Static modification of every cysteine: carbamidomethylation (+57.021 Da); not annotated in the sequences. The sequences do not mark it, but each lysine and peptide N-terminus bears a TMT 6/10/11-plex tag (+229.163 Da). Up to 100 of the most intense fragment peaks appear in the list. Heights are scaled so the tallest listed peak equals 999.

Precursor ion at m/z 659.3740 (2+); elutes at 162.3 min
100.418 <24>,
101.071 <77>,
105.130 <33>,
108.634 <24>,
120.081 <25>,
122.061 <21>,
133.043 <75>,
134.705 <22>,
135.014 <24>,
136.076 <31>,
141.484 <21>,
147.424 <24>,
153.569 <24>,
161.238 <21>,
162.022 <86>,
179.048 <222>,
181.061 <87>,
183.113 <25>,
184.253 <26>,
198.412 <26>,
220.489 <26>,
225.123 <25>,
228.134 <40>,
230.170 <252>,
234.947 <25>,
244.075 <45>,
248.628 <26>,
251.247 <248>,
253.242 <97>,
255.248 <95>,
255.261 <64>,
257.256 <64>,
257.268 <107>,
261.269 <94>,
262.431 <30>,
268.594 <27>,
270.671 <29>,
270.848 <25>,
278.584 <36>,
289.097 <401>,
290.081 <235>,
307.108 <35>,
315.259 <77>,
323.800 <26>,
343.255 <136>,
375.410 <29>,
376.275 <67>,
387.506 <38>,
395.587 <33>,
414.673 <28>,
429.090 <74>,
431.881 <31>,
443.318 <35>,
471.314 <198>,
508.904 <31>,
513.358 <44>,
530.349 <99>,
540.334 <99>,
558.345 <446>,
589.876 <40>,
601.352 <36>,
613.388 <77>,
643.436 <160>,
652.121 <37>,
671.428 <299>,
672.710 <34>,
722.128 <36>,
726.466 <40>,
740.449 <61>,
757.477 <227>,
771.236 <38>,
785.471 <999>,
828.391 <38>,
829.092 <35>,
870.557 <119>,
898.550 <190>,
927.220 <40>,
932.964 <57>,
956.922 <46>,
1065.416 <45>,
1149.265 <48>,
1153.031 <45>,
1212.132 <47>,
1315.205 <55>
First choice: LQSLNLLQC, secure, 99%
Modifications: only the fixed ones | Monoisotopic mass: 1316.7325 Da | Matched intensity: 61% | Cleavages seen: 8 of 8 | Protein match: NADH-ubiquinone oxidoreductase chain 4L (ND4L, A0A0N7FMG0) | Protein positions: 90-98 | Taxon: Cyprinodon variegatus | Order not fixed by the main ion series: none
Peak labels: {"immonium Q": 101.071, "immonium C(cam)": 133.043, "y1": 179.048, "internal-LN": 228.134, "tag ion": 230.170, "y2-H2O": 289.097, "y2-NH3": 290.081, "y2": 307.108, "a1": 315.259, "b1": 343.255, "a2": 443.318, "b2": 471.314, "a3": 530.349, "b3-H2O": 540.334, "b3": 558.345, "a4": 643.436, "b4": 671.428, "a5": 757.477, "b5": 785.471, "a6": 870.557, "b6": 898.550}

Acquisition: This one is from Cyprinodon variegatus. Sample details: run type: fraction series; material: liver; sex: male; TMT mix: 5 ethinyl estradiol 100 ng/L pools and 5 solvent control (DMSO) pools; time: 7 days exposure. The peptides come from proteins digested with trypsin. Instrument used: LTQ Orbitrap Elite.